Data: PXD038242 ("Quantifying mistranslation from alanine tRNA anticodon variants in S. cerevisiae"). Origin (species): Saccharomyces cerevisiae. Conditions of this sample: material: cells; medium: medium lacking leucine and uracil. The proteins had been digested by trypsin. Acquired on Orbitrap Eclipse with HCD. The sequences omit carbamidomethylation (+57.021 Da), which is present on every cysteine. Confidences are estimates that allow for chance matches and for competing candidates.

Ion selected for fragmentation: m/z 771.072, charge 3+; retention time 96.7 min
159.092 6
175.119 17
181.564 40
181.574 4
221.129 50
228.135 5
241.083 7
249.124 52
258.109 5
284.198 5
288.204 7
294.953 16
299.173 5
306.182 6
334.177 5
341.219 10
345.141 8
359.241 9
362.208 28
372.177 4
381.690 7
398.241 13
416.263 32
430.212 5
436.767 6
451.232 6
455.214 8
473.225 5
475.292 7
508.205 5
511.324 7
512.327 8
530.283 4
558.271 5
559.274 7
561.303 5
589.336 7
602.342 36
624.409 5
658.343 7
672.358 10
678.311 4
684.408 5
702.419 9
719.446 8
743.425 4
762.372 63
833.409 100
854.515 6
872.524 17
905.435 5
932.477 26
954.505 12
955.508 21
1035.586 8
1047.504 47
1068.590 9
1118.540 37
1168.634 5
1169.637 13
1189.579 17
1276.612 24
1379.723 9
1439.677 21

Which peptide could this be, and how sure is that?
TFILGGLK(+42.01)YSAADVACWGALR
Match probability: 0.99
Alternative assignments: n/a

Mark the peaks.
833.409 -> y7; 762.372 -> y6; 249.124 -> b2; 221.129 -> a2; 1047.504 -> y9; 1118.540 -> y10; 602.342 -> y5; 416.263 -> y4; 362.208 -> b3; 932.477 -> y8; 1276.612 -> y12; 1439.677 -> y13; 1189.579 -> y11; 872.524 -> b8; 175.119 -> y1; 398.241 -> int. GGLK(+42.01); 341.219 -> int. GLK(+42.01); 702.419 -> b7; 1379.723 -> b13; 359.241 -> y3; 1035.586 -> b9; 345.141 -> int. SAAD; 475.292 -> b4; 288.204 -> y2; 589.336 -> b6; 381.690 -> y6 2+; 306.182 -> int. K(+42.01)Y-CO; 159.092 -> Imm-W; 854.515 -> b8-H2O; 436.767 -> b8 2+; 228.135 -> int. LGG; 684.408 -> b7-H2O; 284.198 -> int. LK(+42.01); 258.109 -> int. AAD; 334.177 -> int. K(+42.01)Y